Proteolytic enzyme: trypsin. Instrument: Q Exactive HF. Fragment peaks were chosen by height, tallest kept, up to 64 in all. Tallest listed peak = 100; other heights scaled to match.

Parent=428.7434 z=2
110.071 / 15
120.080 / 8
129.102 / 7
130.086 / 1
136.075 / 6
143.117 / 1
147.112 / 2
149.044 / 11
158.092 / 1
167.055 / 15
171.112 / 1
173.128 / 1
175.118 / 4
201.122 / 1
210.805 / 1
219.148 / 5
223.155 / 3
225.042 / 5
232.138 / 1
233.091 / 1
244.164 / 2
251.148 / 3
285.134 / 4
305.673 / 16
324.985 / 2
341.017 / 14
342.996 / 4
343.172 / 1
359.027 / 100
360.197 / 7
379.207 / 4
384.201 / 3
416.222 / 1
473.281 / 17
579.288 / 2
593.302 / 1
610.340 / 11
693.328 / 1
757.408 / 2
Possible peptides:
- VFHIQGR [0.99]
Theoretical neutral mass: 855.4715 Da
Precursor mass error: +0.8 ppm
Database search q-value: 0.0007
Observed mass: 855.472 Da
Order not fixed by the main ion series: none
What each peak is:
- 175.12: y1
- 232.14: y2
- 360.20: y3
- 473.28: y4
- 610.34: y5
- 305.67: y5^2
- 757.41: y6
- 379.21: y6^2
- 384.20: b3
- 158.09: y1-NH3
- 343.17: y3-NH3
- 219.15: a2
- 110.07: immonium H
- 120.08: immonium F